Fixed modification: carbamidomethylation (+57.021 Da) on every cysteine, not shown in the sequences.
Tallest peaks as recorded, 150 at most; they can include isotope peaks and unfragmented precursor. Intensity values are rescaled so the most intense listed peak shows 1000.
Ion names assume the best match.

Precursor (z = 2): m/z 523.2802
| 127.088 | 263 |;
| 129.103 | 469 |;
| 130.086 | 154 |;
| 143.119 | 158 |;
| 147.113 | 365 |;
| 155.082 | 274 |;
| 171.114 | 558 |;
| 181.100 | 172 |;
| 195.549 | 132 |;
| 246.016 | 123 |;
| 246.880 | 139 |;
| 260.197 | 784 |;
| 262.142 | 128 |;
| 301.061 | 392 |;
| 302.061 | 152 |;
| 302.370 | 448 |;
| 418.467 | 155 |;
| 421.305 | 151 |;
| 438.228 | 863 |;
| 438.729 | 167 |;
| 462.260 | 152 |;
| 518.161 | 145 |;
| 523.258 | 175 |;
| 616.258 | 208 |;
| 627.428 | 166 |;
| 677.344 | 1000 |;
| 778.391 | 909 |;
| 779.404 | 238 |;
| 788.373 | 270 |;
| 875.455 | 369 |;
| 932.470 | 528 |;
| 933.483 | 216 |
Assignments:
677.344 → y6
778.391 → y7
438.228 → y8^2
260.197 → y2
171.114 → b2
932.470 → y9
129.103 → y1-H2O
875.455 → y8
147.113 → y1
155.082 → int(GP)
127.088 → int(GP-CO)
616.258 → int(PTSQSD)
438.729 → y8^2 iso1
143.119 → a2
130.086 → y1-NH3
462.260 → y4
Candidate peptides:
- LGPTSQSDLK (prob. 99%)
Modified residues: none; Molecular formula: C44H76N12O17; Precursor error: +0.7 ppm; Explained intensity: 69%; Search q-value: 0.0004; Source protein: MIOREX complex component 1 (MRX1, P40050)

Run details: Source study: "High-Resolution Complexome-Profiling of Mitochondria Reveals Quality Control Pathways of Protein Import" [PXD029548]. The sample was sourced from Saccharomyces cerevisiae. Sample conditions: material: isolated mitochondria; extract: digitonin-solubilised protein complexes, blue native gel slice; fraction: gel slice 113. Protein cleavage by trypsin. Acquisition instrument: Orbitrap Exploris 480.